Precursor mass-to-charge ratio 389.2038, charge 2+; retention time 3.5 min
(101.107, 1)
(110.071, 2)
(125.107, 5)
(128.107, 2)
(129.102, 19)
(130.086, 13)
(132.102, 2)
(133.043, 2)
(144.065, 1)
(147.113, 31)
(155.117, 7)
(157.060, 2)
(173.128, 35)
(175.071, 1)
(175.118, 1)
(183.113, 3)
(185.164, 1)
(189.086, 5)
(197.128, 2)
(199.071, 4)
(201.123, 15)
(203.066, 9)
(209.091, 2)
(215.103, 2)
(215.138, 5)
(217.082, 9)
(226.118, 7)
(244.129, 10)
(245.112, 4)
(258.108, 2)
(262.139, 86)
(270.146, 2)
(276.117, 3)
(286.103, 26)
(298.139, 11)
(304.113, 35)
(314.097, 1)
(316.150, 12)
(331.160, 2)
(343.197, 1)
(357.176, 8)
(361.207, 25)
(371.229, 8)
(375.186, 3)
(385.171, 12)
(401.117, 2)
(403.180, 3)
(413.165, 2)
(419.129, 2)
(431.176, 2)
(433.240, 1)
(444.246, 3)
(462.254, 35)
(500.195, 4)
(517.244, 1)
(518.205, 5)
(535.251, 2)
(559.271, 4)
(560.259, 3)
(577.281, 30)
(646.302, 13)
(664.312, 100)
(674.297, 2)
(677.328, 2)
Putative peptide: LSDTVDK
Confidence in the match: very strong, 99%
Alternatives: nothing close
Theoretical neutral mass: 776.3916 Da | Backbone bonds with an ion: 6 of 6 | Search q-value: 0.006 | Neutral mass: 776.393 Da | Residues the ladder does not order: none
Labelled peaks: immonium K 101.11, y(1)-H2O 129.10, y(1)-NH3 130.09, y(1) 147.11, a(2) 173.13, SD-CO internal 175.07, b(2)-H2O 183.11, DT-CO internal 189.09, DT-H2O internal 199.07, b(2) 201.12, SD internal 203.07, VD internal 215.10, DT internal 217.08, y(2)-H2O 244.13, y(2)-NH3 245.11, y(2) 262.14, SDT-H2O internal 286.10, b(3)-H2O 298.14, SDT internal 304.11, b(3) 316.15, y(3)-H2O 343.20, y(3) 361.21, SDTV internal 403.18, DTVD internal 431.18, y(4)-H2O 444.25, y(4) 462.25, y(5)-H2O 559.27, y(5)-NH3 560.26, y(5) 577.28, y(6)-H2O 646.30, y(6) 664.31

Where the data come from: The digest was prepared with trypsin. What were the spectra measured on? Orbitrap Fusion Lumos.